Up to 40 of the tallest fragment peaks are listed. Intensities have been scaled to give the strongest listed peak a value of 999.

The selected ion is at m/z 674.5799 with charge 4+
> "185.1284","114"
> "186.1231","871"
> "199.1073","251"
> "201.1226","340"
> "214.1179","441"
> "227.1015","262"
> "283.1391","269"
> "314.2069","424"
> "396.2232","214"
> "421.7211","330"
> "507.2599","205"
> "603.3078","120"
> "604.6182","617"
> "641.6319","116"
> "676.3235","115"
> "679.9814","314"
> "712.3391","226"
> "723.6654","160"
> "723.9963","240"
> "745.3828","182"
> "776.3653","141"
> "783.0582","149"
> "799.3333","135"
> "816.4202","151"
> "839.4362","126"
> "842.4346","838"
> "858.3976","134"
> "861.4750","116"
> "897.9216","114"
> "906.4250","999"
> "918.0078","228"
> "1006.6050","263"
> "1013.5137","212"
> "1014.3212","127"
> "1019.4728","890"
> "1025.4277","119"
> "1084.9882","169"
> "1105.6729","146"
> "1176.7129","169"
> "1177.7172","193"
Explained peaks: {"y8": 1013.5137, "y8^2": 507.2599, "y12^2": 712.3391, "y13^2 +Q": 776.3653, "y15^2 +PY": 906.4250, "y15^3": 604.6182, "y17^2 +PE": 1019.4728, "y17^3": 679.9814, "y18^2 +M": 1084.9882, "y18^3": 723.6654, "b2 +NV": 214.1179, "b3-H2O": 283.1391, "b4-H2O": 396.2232, "a2": 186.1231, "PE-CO internal": 199.1073, "SL internal": 201.1226, "PE internal": 227.1015, "SLL internal": 314.2069, "y18^3 iso1": 723.9963}
Leading candidate: NVSLLMPEPYQSAHDGYLDRYAR, probability 90%
PTMs: none; Formula: C119H179N33O37S; Precursor error: +1.7 ppm; Intensity explained: 65%; Bonds covered: 7 of 22; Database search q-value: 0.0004; Protein match: Sensor protein FixL (fixL, A0A0H3C7U2); Protein positions: 167-189; Observed mass: 2694.290 Da

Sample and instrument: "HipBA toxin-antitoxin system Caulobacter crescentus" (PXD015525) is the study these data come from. The specimen is from Caulobacter vibrioides NA1000. Recorded for this sample: strain: NA1000; material: cells; genotype: wild type; time: exponential phase; medium: PYE; extract: SCX fraction, IMAC phosphopeptide enrichment. Digestion enzyme: trypsin. These are HCD spectra acquired on Q Exactive.